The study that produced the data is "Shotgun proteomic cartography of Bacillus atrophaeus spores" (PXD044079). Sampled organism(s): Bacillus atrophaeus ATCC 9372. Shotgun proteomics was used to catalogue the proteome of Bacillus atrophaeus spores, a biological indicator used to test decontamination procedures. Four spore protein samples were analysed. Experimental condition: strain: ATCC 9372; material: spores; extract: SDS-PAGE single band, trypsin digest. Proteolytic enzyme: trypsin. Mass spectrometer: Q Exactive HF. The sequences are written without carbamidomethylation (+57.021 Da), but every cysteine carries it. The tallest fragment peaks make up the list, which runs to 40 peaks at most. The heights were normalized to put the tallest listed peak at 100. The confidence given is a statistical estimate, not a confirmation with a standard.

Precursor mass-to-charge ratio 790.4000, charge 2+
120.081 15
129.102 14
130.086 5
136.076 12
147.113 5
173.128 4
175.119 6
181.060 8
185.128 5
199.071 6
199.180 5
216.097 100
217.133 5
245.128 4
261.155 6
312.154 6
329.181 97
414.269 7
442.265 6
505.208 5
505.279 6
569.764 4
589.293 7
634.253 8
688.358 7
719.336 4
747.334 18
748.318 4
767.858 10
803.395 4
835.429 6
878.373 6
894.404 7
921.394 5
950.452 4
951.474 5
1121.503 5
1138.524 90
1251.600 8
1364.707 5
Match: SQLIPFMEELMNK
Confidence: firm
PTMs: none | Elemental formula: C70H114N16O21S2 | Error: +4.3 ppm | Explained intensity: 80% | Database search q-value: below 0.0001 | Observed mass: 1578.785 Da | Residues whose order the peaks leave open: S1-Q2, P5-F6, M7-E9, L10-M11
Peak labels:
216.097 b2
329.181 b3
1138.524 y9
747.334 int PFMEEL
120.081 imm(F)
129.102 y1-18
634.253 int PFMEE
1251.600 y10
414.269 a4
894.404 y7
199.071 b2-17
261.155 y2
312.154 b3-17
505.279 y4
442.265 b4
217.133 int PF-28
1121.503 y9-17
505.208 int PFME
147.113 y1
130.086 y1-17
245.128 int PF
569.764 y9^2